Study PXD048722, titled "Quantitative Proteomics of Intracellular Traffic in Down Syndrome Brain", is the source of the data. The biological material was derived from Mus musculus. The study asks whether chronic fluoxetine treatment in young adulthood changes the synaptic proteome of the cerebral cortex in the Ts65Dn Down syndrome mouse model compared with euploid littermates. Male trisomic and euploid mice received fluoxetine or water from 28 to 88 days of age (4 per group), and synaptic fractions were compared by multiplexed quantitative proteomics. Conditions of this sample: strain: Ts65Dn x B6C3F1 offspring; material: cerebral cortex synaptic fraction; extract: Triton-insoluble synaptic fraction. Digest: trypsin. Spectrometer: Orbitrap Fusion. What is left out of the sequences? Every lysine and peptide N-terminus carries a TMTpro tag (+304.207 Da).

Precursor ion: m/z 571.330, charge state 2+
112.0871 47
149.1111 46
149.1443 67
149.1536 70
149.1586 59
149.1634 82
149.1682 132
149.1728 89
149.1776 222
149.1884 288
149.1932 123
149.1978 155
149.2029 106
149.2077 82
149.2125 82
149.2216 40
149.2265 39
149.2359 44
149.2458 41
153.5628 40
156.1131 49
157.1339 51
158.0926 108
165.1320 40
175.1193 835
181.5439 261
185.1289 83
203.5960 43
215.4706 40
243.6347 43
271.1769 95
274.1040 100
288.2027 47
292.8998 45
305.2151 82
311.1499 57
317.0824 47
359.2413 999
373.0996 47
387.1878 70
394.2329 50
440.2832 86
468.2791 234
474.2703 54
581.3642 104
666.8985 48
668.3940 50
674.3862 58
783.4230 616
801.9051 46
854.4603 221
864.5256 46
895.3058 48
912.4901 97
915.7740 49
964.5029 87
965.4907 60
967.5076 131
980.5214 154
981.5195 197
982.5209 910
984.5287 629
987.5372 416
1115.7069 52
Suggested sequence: YISDALR (80%); YLSDALR (20%)
The I/L forms fit the peaks equally well.
What each peak is, taking the likeliest candidate: 175.12 y1, 288.20 y2, 359.24 y3, 474.27 y4, 674.39 y6, 468.28 b1, 581.36 b2, 668.39 b3, 783.42 b4, 854.46 b5, 158.09 y1-17, 271.18 y2-17, 440.28 a1, 274.10 SDA internal, 387.19 ISDA internal, 112.09 immonium R-17, 305.22 whole tag